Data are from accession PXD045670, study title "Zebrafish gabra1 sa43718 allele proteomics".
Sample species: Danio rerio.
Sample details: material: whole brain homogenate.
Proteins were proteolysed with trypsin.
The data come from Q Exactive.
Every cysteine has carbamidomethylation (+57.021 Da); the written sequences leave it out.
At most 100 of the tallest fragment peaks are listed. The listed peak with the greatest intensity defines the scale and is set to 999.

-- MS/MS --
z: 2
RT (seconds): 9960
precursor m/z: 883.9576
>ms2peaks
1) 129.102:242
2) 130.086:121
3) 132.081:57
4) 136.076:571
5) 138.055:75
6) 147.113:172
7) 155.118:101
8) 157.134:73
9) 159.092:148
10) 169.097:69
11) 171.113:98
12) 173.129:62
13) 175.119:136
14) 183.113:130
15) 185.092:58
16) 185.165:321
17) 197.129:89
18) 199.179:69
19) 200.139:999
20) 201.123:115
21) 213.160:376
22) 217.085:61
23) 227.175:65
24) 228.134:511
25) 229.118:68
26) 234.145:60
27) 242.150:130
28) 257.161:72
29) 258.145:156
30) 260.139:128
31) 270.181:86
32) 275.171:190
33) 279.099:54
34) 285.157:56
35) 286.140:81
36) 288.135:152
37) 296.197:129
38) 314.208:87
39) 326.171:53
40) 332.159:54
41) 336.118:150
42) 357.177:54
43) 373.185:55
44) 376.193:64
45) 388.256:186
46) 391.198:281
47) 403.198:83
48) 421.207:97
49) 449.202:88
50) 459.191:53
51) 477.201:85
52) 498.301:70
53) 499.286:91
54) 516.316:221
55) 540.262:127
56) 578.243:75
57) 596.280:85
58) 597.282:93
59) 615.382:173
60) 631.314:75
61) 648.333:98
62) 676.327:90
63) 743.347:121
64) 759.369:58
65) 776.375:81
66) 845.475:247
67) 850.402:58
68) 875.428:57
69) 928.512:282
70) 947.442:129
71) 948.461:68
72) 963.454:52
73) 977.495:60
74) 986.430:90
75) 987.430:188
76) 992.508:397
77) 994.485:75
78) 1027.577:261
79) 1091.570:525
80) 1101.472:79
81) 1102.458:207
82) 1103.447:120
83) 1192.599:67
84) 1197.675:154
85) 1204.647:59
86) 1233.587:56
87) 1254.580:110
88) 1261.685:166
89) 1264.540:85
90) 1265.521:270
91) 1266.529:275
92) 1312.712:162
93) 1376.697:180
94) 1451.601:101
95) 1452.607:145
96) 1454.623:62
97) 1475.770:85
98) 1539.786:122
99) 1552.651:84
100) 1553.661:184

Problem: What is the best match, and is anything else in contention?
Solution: NLYDGLVM[Oxidation]TEVQIQK
Chance of being right: 99%

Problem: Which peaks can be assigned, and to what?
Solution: 147.113: y1+ | 275.171: y2+ | 388.256: y3+ | 516.316: y4+ | 615.382: y5+ | 845.475: y7+ | 992.508: y8+ | 1091.570: y9+ | 1204.647: y10+ | 1261.685: y11+ | 1376.697: y12+ | 1539.786: y13+ | 228.134: b2+ | 391.198: b3+ | 676.327: b6+ | 129.102: y1-H2O+ | 130.086: y1-NH3+ | 257.161: y2-H2O+ | 258.145: y2-NH3+ | 498.301: y4-H2O+ | 499.286: y4-NH3+ | 928.512: y8-CH4SO+ | 1027.577: y9-CH4SO+ | 1197.675: y11-CH4SO+ | 1312.712: y12-CH4SO+ | 1475.770: y13-CH4SO+ | 373.185: b3-H2O+ | 1233.587: b11-H2O+ | 200.139: a2+ | 648.333: a6+ | 875.428: precursor-NH3++ | 270.181: internal GLV | 286.140: internal DGL | 336.118: internal YDG | 357.177: internal EVQ | 449.202: internal LYDG | 477.201: internal VM[Oxidation]TE | 136.076: imm(Y)
Probably mixed in: LVTWYDNEFGYSNR, charge 2, m/z 882.41; its peaks: 175.119: y1+ | 213.160: b2+ | 314.208: b3+ | 376.193: y3+ | 596.280: y5+ | 743.347: y6+ | 986.430: y8+